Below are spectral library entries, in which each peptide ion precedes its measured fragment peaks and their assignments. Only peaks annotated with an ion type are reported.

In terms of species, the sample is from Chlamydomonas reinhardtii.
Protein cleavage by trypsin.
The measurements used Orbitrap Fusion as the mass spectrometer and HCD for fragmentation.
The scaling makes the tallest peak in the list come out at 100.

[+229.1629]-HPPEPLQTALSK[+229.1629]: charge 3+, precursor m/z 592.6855
463.31/100 y2
576.39/95 y3
367.23/84 b1
748.48/82 y5
690.38/71 b4
394.22/67 b5++
556.31/61 b8-H2O++
647.43/59 y4
376.28/38 y1
514.79/37 b7++
450.76/36 b6++
345.69/35 b4++
900.52/35 b6
876.54/31 y6
230.17/30 whole tag
859.52/19 y6-NH3
565.32/14 b8++
183.15/14 internal PL-CO
324.16/13 internal PPE
705.42/12 y11++
534.30/12 internal PPEPL
872.52/11 a6
600.83/10 b9++
543.32/9 b3-H2O
227.10/9 internal PE
429.77/8 y6-H2O++
211.14/7 internal PL
339.24/7 a1
858.52/6 y6-H2O
989.62/5 y7
696.41/5 y11-H2O++
212.10/5 internal QT-H2O
173.09/4 internal TA
421.21/4 internal PPEP
730.46/4 y5-H2O
657.38/4 b10++
1086.68/4 y8
195.11/3 internal PP
230.11/3 internal QT
How sure: confident

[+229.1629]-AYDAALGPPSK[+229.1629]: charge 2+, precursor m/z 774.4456
714.44/100 y5
657.41/88 y4
579.30/74 b3
721.37/64 b5
891.48/62 b7
834.46/62 b6
969.59/42 y8
230.17/37 whole tag
827.52/37 y6
650.34/34 b4
898.56/21 y7
301.21/21 b1
765.45/20 prec-H2O++
1247.68/16 y10
560.36/16 y3
1084.62/14 y9
464.27/13 b2
376.28/13 y1
693.38/11 a5
806.46/10 a6
273.21/9 a1
436.28/5 a2
1172.62/5 b10
988.53/4 b8
622.34/3 a4
463.31/3 y2
1067.60/3 y9-NH3
639.41/2 y4-H2O
873.48/1 b7-H2O
703.36/1 b5-H2O
697.41/1 y5-NH3
816.45/1 b6-H2O
951.59/1 y8-H2O
445.30/1 y2-H2O
How sure: confident

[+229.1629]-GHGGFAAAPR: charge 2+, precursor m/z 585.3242
898.47/100 b8
255.15/95 y2-NH3
746.40/90 y8
827.44/79 b7
230.17/63 whole tag
378.70/56 b6++
414.22/55 b7++
175.12/50 y1
756.40/43 b6
576.31/39 prec-H2O++
287.19/37 b1
689.37/31 y7
272.17/31 y2
343.19/31 b5++
883.45/30 y9
424.25/29 b2
870.49/26 a8
442.23/17 y9++
685.37/15 b5
396.26/15 a2
799.44/14 a7
158.09/14 y1-NH3
538.30/12 b4
738.39/12 b6-H2O
110.07/5 immonium H
112.09/5 immonium R-NH3
How sure: confident